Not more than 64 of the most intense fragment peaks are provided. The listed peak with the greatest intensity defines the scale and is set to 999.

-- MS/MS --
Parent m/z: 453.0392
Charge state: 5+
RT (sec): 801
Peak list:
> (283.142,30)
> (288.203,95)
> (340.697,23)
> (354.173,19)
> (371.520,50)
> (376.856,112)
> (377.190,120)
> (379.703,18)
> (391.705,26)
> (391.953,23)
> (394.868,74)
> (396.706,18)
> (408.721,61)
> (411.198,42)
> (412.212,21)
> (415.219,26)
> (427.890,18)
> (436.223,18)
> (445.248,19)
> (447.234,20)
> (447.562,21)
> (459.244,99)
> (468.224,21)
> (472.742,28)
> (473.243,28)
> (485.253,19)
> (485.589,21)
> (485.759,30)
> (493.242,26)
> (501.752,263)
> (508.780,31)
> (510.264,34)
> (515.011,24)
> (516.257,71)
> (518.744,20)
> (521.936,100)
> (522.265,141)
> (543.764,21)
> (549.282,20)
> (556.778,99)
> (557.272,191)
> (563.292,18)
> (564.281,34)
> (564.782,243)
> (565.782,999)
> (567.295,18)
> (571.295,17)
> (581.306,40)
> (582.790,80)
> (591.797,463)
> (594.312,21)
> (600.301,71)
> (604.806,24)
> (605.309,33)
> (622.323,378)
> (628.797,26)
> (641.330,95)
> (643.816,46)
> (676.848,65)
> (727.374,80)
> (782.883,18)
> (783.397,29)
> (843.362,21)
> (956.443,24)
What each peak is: y8 2+ (485.759) | y10 2+ (591.797) | y10 3+ (394.868) | y11 2+ (641.330) | y11 3+ (427.890) | y12 2+ (676.848) | y13 2+ (727.374) | y13 3+ (485.253) | b6 (581.306) | y10-H2O 2+ (582.790) | y14-NH3 2+ (782.883) | b5-NH3 (436.223) | b6-H2O (563.292) | b6-NH3 (564.281) | int GPQ (283.142) | int GPQQ (411.198) | y13 3+ iso1 (485.589)
Putative IDs:
#1 GLGPQQVQTAVPDRDKGEHTK	90%
Mods: none
Formula: C95H157N31O33
Precursor mass error: +1.6 ppm
Intensity explained: 23%
Bonds covered: 6 of 20
Observed mass: 2260.160 Da
Residues whose order the peaks leave open: G1-Q6, V7-Q8, P12-D13, R14-K21

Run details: Organism: Myxococcus xanthus DK 1622. The sample: strain: DK1622 background; material: cells. Digest: trypsin. The instrument in this experiment was Orbitrap Exploris 480; ions were fragmented by HCD.